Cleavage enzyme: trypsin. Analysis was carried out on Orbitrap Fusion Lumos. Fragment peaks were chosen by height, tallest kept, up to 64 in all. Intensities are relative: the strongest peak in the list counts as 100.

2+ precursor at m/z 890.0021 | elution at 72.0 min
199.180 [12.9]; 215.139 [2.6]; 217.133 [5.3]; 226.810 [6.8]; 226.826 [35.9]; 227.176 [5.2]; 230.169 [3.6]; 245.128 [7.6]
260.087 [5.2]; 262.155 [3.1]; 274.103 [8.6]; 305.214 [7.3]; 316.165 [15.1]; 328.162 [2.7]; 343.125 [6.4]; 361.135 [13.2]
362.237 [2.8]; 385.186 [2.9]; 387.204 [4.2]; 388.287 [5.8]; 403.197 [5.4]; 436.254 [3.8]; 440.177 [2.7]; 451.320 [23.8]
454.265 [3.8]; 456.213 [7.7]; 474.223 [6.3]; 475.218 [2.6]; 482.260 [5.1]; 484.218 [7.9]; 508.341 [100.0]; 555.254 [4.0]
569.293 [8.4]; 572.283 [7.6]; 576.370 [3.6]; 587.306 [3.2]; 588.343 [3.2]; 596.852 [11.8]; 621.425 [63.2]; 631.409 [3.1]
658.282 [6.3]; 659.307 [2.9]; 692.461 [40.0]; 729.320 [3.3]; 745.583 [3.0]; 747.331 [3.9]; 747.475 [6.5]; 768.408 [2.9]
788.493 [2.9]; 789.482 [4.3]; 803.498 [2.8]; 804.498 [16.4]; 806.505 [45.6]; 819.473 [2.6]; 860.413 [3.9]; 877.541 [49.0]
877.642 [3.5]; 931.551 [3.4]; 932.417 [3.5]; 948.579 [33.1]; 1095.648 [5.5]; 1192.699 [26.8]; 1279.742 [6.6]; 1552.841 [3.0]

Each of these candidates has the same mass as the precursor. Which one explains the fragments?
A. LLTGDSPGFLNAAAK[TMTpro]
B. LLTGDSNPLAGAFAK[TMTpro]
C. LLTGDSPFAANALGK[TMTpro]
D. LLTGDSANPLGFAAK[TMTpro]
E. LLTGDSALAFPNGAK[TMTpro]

C
The b and y ion matches total 8 for A, 7 for B, 14 for C, 7 for D and 7 for E.

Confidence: confident, 99%
Fragment ions:
508.341 y2
621.425 y3
877.541 y6
806.505 y5
692.461 y4
948.579 y7
1192.699 y9
451.320 y1
316.165 int(PFA)
361.135 int(TGDS)
199.180 a2
596.852 y9^2
274.103 int(TGD)
569.293 b6-18
245.128 int(PF)
572.283 int(PFAANA)
305.214 whole tag
1279.742 y10
1095.648 y8
403.197 int(SPFA)
217.133 int(PF-28)
227.176 b2
260.087 int(GDS)
482.260 b5-18
789.482 y5-17
387.204 int(PFAA)
931.551 y7-17
588.343 y9-17^2
587.306 b6
1552.841 y13
768.408 y13-17^2
328.162 int(AANA)
215.139 int(LT)